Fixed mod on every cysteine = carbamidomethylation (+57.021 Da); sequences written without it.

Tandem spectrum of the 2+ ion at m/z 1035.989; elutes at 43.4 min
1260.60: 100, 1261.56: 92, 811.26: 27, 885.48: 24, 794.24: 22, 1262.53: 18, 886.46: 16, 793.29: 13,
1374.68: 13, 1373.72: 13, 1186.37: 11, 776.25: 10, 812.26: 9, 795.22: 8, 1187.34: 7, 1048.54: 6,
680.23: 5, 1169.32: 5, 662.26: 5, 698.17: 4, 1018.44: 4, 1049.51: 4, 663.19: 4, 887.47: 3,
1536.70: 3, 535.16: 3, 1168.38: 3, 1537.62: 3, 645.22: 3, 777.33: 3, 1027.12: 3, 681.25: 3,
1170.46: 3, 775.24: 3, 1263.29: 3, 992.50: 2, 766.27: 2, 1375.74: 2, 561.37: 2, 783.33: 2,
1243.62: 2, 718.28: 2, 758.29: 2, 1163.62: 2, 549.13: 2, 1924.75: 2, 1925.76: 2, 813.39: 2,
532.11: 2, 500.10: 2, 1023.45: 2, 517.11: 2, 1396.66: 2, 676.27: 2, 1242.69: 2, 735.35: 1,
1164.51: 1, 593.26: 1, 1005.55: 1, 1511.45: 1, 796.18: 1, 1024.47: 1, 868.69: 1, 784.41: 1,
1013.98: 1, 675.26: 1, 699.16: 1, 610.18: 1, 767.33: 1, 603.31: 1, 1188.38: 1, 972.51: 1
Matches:
1. MSNSDYLPDYPLNSDLVK (prob. 0.99)
Calculated mass: 2069.9616 Da
Bonds covered: 6 of 17
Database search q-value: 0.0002
Order not shown by the fragments: M1-D5, P8-D9, P11-N13, S14-K18
Peak labels:
y5	561.37
y8	885.48
y9	1048.54
y11	1260.60
y12	1373.72
y13	1536.70
b5	535.16
b6	698.17
b7	811.26
b10	1186.37
y11-NH3	1243.62
b6-H2O	680.23
b7-H2O	793.29
b7-NH3	794.24
b10-H2O	1168.38
b10-NH3	1169.32
a7	783.33
precursor-H2O^2	1027.12
b6 isotope	699.16
b7-NH3 isotope	795.22
b7 isotope	812.26
y8 isotope	886.46
y9 isotope	1049.51
b10-NH3 isotope	1170.46
b10 isotope	1187.34
y11 isotope	1261.56
y12 isotope	1374.68
y13 isotope	1537.62

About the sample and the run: Conditions of this sample: run type: standard; material: synthetic tryptic peptide pool. Instrument used: Orbitrap Fusion ETD. Fragmentation used: CID. Fragments were measured at unit resolution, so match them within 0.5 m/z. Sample: chemically synthesised peptides.